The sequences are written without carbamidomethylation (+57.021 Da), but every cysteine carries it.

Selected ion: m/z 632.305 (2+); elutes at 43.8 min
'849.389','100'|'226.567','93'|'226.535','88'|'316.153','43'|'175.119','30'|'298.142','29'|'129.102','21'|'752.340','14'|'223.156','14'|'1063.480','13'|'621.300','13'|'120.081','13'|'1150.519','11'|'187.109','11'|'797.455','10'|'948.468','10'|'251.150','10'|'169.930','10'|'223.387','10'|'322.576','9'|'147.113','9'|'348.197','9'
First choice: ISDVPMGPEYR - very strong, 99%
Chemical formula: C55H86N14O18S
Share of listed intensity explained: 46%
Backbone bonds with an ion: 7 of 10
Source protein: J domain-containing protein (FOMPIDRAFT_1163660, S8E3M0)
Protein positions: 543-553
Stretches of unproven order: G7-Y10
Ions assigned: 175.119 [y1], 621.300 [y5], 752.340 [y6], 849.389 [y7], 948.468 [y8], 1063.480 [y9], 1150.519 [y10], 316.153 [b3], 298.142 [b3-H2O]

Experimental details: This one is from Fomitopsis pinicola. Digested with trypsin. Spectrometer: Orbitrap Exploris 480.